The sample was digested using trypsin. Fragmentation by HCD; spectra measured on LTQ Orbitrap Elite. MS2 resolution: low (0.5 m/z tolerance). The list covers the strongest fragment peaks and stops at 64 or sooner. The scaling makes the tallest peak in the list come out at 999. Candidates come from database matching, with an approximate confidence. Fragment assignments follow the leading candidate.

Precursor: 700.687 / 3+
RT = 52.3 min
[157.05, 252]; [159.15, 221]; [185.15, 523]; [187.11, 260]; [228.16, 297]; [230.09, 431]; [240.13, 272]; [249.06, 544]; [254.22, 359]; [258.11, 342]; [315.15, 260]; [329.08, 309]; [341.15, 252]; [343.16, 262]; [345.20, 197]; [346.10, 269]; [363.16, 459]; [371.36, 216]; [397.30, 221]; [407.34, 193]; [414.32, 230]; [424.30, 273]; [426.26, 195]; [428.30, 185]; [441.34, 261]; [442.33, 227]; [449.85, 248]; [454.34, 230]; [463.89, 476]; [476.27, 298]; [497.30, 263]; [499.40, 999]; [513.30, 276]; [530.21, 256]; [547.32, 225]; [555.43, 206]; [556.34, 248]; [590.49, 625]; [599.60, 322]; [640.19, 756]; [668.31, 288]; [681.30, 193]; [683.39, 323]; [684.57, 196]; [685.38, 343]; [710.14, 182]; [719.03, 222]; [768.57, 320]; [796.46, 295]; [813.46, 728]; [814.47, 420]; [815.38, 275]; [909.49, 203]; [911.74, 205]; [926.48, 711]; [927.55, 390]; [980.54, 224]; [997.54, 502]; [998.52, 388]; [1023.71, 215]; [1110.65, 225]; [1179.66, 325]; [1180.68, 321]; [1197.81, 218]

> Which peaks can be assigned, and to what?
{"y2+": 249.06, "y3+": 363.16, "y4+": 476.27, "y5+": 547.32, "b2+": 185.15, "b4+": 428.30, "b6+": 556.34, "b7+": 685.38, "b8+": 813.46, "b8++": 407.34, "b9+": 926.48, "b10+": 997.54, "b10++": 499.40, "b11+": 1110.65, "b12++": 599.60, "y3-H2O+": 345.20, "y3-NH3+": 346.10, "y5-NH3+": 530.21, "b7-NH3+": 668.31, "b8-NH3+": 796.46, "b9-NH3+": 909.49, "b10-NH3+": 980.54, "b12-H2O+": 1179.66, "b12-H2O++": 590.49, "b15-H2O++": 719.03, "b16-H2O++": 768.57, "b8+ isotope": 814.47, "b9+ isotope": 927.55, "b10+ isotope": 998.52}

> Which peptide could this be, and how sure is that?
LANEAGEQIALSVASVALNDD
Assignment confidence: secure, 99%

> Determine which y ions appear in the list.
y2, y3, y4 and y5.

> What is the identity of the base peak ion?
Identity of m/z 499.40: b10++ - the first 10 residues (LANEAGEQIA), charge 2+.